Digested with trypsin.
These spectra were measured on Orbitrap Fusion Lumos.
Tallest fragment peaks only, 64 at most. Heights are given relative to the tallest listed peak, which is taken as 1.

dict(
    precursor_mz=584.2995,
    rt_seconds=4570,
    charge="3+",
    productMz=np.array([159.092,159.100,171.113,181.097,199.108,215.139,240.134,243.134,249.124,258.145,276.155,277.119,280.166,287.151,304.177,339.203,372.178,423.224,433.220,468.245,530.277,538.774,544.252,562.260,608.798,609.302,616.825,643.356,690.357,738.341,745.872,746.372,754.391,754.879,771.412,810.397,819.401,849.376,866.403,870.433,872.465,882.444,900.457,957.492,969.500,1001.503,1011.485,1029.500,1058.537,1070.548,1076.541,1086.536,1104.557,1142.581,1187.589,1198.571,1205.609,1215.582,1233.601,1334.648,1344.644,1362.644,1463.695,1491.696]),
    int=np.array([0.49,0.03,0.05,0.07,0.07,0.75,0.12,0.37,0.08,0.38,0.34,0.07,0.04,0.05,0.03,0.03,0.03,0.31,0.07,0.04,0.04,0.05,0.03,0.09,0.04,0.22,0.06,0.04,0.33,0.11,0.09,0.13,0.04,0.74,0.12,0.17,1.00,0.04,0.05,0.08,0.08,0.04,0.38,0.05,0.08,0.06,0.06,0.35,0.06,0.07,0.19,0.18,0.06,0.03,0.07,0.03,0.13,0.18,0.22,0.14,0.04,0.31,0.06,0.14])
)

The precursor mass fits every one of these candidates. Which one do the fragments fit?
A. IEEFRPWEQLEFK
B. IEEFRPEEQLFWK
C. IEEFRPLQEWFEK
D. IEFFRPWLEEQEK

Option C, IEEFRPLQEWFEK.

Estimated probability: 99%
Peak identities: 159.092 = imm(W), 215.139 = a2, 243.134 = b2, 249.124 = EF-CO internal, 258.145 = y2-H2O, 276.155 = y2, 277.119 = EF internal, 304.177 = FR internal, 339.203 = PLQ internal, 372.178 = b3, 423.224 = y3, 433.220 = EFR internal, 468.245 = PLQE internal, 538.774 = y8++, 562.260 = EEFR internal, 609.302 = y4, 616.825 = y9++, 690.357 = y10++, 738.341 = y5, 745.872 = y11-H2O++, 746.372 = y11-NH3++, 754.391 = b6-H2O, 754.879 = y11++, 810.397 = y12-H2O++, 819.401 = y12++, 849.376 = y6-NH3, 866.403 = y6, 1058.537 = y8-H2O, 1076.541 = y8, 1142.581 = b9